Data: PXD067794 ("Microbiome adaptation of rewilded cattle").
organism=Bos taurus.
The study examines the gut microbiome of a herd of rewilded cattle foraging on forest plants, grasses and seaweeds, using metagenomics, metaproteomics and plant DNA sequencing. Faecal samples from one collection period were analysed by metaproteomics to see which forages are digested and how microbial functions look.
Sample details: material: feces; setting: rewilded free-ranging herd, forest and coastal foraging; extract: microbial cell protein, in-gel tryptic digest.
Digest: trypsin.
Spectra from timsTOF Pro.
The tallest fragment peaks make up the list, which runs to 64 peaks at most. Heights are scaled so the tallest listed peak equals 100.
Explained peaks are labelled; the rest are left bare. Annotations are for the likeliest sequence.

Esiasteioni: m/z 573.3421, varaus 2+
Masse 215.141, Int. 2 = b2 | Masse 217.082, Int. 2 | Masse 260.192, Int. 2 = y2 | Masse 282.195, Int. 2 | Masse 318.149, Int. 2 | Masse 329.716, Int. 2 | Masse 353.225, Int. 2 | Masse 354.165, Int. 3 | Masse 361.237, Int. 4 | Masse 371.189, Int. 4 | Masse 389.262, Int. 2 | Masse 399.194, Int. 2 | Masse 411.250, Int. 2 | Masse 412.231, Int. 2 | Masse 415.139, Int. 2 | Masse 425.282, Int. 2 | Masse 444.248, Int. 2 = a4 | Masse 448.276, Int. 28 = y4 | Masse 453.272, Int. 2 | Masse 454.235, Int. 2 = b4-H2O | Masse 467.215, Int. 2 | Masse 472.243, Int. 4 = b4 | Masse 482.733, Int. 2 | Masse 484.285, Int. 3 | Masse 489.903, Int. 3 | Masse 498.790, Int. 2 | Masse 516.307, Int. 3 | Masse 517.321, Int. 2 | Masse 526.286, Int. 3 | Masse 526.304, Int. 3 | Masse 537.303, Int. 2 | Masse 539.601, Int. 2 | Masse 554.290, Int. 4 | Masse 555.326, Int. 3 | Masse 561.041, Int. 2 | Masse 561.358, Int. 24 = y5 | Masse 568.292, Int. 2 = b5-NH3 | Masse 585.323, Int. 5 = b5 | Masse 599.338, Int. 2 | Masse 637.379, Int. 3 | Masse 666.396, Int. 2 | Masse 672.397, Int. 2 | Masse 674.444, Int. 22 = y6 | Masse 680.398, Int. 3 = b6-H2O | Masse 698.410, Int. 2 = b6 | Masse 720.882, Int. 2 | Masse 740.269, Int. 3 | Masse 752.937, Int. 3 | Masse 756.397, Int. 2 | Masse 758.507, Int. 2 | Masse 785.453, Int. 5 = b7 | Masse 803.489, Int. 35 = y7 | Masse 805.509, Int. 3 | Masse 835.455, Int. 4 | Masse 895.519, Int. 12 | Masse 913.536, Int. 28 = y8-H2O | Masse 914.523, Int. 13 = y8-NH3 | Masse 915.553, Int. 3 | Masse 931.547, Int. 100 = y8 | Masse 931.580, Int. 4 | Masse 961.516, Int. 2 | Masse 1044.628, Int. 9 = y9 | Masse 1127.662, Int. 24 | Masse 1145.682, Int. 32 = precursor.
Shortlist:
* TLQEILSTLK, probability 0.99
Modified residues: none; Theoretical neutral mass: 1144.6703 Da; Mass error: -0.6 ppm; Bonds covered: 8 of 9; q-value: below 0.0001; Neutral mass: 1144.670 Da